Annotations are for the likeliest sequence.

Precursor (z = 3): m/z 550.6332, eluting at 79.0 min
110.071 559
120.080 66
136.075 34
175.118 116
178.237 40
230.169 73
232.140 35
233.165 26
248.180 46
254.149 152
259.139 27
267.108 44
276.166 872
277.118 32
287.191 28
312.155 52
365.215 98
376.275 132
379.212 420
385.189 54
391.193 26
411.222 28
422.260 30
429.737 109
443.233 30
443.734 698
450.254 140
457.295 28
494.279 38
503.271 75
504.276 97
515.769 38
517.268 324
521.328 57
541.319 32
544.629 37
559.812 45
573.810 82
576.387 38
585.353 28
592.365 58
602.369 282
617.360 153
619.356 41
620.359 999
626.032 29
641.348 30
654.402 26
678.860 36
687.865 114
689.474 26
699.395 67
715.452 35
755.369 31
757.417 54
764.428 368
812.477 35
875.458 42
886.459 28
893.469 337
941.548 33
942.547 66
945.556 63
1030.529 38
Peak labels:
175.118,y(1)
276.166,y(2)
391.193,y(3)
504.276,y(4)
617.360,y(5)
764.428,y(6)
893.469,y(7)
1030.529,y(8)
515.769,y(8)^2+
287.191,b(1)
450.254,b(2)
620.359,b(4)
757.417,b(5)
379.212,b(5)^2+
886.459,b(6)
443.734,b(6)^2+
517.268,b(7)^2+
573.810,b(8)^2+
687.865,b(10)^2+
259.139,y(2)-NH3
875.458,y(7)-H2O
678.860,b(10)-H2O^2+
422.260,a(2)
521.328,a(3)
592.365,a(4)
544.629,parent-H2O^3+
267.108,internal-HE
277.118,internal-EF
110.071,imm H
120.080,imm F
136.075,imm Y
230.169,intact tag
Ranked matches:
  [TMT6plex]-GYVAHEFILDTR (99%)
Modifications: a TMT 6/10/11-plex tag on the N-terminus
Formula: C73[13C]4H117N18[15N]O21
Precursor error: +0.1 ppm
Cleavages seen: 10 of 11
Taxon: Felis catus
Precursor neutral mass: 1648.878 Da

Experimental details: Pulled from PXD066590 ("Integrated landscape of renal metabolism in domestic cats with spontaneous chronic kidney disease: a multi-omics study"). The material is from Felis catus. The sample: material: kidney cortex. The sample was digested using trypsin. Run on Orbitrap Fusion Lumos.